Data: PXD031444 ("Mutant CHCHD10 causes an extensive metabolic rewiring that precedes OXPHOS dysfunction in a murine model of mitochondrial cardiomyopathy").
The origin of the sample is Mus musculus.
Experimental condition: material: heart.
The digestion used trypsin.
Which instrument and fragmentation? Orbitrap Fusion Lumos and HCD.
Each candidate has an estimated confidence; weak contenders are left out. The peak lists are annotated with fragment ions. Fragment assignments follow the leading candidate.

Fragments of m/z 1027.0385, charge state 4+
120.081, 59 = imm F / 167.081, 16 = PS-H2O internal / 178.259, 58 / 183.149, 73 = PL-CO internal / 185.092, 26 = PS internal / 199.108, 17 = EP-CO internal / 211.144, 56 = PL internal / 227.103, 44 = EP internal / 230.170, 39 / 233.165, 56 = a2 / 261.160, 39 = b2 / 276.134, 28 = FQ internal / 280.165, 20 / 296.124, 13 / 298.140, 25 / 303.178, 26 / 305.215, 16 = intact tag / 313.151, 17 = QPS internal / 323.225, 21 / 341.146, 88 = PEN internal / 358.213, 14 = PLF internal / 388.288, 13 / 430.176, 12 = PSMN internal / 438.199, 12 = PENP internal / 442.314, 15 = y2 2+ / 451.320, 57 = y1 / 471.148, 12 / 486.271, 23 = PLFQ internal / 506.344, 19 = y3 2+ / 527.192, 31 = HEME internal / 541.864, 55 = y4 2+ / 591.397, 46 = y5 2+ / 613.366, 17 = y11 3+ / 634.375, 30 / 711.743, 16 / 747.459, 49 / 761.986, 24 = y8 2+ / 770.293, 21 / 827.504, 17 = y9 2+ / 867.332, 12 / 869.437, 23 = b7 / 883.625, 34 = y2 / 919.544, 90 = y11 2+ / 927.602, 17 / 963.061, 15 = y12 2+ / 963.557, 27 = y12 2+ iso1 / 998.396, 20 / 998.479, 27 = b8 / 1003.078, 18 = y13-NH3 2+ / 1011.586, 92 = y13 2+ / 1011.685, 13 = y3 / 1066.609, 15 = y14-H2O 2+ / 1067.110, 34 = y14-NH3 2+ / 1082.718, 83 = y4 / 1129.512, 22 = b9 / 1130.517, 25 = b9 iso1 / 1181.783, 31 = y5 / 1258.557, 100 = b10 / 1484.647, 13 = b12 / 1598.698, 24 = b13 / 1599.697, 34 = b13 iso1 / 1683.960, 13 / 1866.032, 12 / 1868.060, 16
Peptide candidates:
  FILDGWHEMEPENPLFQPSPSMNNLVAQK[TMTpro]K[TMTpro] (prob. 99%)
Elemental formula: C174[13C]14H288N42[15N]4O52S2; Theoretical neutral mass: 4104.1098 Da; Precursor error: +3.7 ppm; Bond coverage: 17 of 29; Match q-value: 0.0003; Observed mass: 4104.125 Da; Residues whose order the peaks leave open: F1-I2, L3-H7, P11-E12, P14-Q17, P20-S21, N23-L25